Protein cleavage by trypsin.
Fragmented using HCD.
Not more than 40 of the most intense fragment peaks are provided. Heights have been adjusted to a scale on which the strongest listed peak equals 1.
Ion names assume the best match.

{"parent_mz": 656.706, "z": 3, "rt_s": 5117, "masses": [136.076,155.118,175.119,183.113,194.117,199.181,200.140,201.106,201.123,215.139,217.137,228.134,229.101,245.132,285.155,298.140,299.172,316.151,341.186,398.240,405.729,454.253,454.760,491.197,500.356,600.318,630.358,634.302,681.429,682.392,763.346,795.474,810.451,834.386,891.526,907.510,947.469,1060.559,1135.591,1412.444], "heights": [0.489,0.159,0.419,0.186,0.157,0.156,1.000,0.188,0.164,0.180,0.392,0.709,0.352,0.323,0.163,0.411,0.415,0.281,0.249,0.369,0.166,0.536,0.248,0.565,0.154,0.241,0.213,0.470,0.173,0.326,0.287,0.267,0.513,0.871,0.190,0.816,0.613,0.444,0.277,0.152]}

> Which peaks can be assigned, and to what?
  200.140 a_2
  228.134 b_2
  285.155 internal AVGG
  299.172 b_3
  398.240 b_4
  634.302 y_5
  682.392 b_8
  763.346 y_6
  795.474 b_9
  834.386 y_7
  891.526 b_10-NH3
  947.469 y_8
  1060.559 y_9

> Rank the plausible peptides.
NIAVGGGLLLLLAETQEEK
Posterior probability: 99%

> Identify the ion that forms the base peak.
The identity of the m/z 200.140 peak is a_2: the first 2 residues (NI), charge 1+, minus CO.